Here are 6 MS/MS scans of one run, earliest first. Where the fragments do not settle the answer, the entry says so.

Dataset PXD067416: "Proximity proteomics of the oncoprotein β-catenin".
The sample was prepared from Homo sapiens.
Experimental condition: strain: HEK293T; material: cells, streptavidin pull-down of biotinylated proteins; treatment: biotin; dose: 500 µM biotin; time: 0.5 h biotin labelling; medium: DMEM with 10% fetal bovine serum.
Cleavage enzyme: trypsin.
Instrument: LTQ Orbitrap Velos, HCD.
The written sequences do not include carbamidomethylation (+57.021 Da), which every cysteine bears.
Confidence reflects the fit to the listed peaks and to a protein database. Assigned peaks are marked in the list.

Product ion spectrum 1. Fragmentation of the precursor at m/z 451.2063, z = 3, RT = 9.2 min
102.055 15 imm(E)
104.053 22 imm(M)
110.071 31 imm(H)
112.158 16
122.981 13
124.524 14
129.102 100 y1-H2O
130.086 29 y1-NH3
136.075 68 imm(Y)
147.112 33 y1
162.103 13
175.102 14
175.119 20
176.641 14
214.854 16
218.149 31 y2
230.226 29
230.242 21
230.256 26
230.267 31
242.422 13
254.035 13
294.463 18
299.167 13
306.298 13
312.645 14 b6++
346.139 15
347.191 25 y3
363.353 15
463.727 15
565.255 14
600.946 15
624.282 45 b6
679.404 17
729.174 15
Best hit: HRGSADYSMEAK
Match confidence: high, 90%
Competing matches: nothing close
Molecular formula: C55H86N18O20S | Error: -1.2 ppm | Share of listed intensity explained: 51% | Bonds covered: 4 of 11 | Protein: Transducin-like enhancer protein 3 (TLE3, Q04726) | Protein positions: 214-225 | Measured neutral mass: 1350.597 Da | Residues the ladder does not order: H1-D6, Y7-M9

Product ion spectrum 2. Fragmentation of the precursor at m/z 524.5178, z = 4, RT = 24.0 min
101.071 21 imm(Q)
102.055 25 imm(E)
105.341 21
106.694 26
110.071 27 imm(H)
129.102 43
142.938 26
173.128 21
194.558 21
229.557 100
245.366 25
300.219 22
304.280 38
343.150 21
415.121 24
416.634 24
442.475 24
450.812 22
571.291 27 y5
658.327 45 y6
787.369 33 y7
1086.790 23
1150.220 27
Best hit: TKLHQLSGSDQLESTAHSR
Match confidence: low, 60%
Competing matches: nothing close
Measured neutral mass: 2094.042 Da

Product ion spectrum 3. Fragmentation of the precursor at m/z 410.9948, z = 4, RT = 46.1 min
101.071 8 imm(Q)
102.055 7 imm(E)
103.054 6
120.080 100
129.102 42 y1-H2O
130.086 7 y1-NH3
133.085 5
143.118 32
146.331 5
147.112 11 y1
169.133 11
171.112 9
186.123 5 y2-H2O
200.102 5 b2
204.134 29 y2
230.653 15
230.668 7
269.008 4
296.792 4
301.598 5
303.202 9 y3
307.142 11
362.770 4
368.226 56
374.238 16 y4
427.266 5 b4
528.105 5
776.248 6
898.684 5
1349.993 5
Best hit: AQKVEVKEELLAVGK
Match confidence: high, 90%
Competing matches: nothing close
Molecular formula: C73H129N19O23 | Error: -0.5 ppm | Share of listed intensity explained: 33% | Bonds covered: 6 of 14 | Protein: Proliferation marker protein Ki-67 (MKI67, P46013) | Protein positions: 2846-2860 | Measured neutral mass: 1639.950 Da | Residues the ladder does not order: A1-Q2, K3-V4, E5-L11

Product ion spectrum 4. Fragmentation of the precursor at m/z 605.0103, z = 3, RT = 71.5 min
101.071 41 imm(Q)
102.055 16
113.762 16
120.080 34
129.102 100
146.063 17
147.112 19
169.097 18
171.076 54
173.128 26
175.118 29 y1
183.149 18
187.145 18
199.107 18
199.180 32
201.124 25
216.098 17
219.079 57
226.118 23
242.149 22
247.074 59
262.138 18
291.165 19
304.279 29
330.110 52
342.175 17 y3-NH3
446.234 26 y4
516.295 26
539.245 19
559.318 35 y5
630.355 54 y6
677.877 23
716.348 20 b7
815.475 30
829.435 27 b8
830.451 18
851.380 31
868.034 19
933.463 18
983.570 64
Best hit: SDIKNGTILQLAISPSR
Match confidence: high, 90%
Competing matches: nothing close
Molecular formula: C78H137N23O26 | Error: -0.8 ppm | Share of listed intensity explained: 21% | Bonds covered: 6 of 16 | Protein: Engulfment and cell motility protein 2 (ELMO2, Q96JJ3) | Protein positions: 67-83 | Measured neutral mass: 1812.009 Da | Residues the ladder does not order: S1-T7, L9-L11, S14-S16

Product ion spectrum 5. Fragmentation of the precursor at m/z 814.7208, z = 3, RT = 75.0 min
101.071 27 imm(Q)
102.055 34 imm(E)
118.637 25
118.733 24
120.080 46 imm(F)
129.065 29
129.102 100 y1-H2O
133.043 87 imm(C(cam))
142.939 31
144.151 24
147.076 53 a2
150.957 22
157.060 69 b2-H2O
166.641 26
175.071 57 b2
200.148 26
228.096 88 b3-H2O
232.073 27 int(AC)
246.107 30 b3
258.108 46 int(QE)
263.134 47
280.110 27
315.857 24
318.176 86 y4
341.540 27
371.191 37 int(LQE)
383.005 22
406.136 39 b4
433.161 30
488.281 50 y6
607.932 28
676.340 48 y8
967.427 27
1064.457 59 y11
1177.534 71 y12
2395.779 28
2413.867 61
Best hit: SSACFTLQELKLNNCGMGIGGGK
Match confidence: high, 90%
Competing matches: nothing close
Molecular formula: C101H168N30O34S3 | Error: -3.9 ppm | Share of listed intensity explained: 67% | Bonds covered: 8 of 22 | Protein: Ran GTPase-activating protein 1 (RANGAP1, P46060) | Protein positions: 138-160 | Measured neutral mass: 2441.141 Da | Residues the ladder does not order: F5-K11, N13-C15, G16-M17, G18-I19, G20-K23

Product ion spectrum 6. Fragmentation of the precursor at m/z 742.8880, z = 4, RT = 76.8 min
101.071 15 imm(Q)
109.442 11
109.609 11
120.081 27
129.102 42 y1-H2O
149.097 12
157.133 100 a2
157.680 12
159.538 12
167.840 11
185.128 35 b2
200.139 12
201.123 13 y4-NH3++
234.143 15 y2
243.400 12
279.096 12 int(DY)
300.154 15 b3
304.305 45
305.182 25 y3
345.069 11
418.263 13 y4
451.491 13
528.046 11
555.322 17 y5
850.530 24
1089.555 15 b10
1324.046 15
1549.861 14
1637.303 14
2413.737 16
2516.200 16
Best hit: ALDYIKNGVDINICNQNGLNALHLASK
Match confidence: high, 90%
Competing matches: nothing close
Molecular formula: C128H210N38O41S | Error: -0.3 ppm | Share of listed intensity explained: 52% | Bonds covered: 7 of 26 | Protein: Ankyrin-3 (ANK3, Q12955) | Protein positions: 57-83 | Measured neutral mass: 2967.523 Da | Residues the ladder does not order: A1-L2, Y4-D10, I11-L22, S26-K27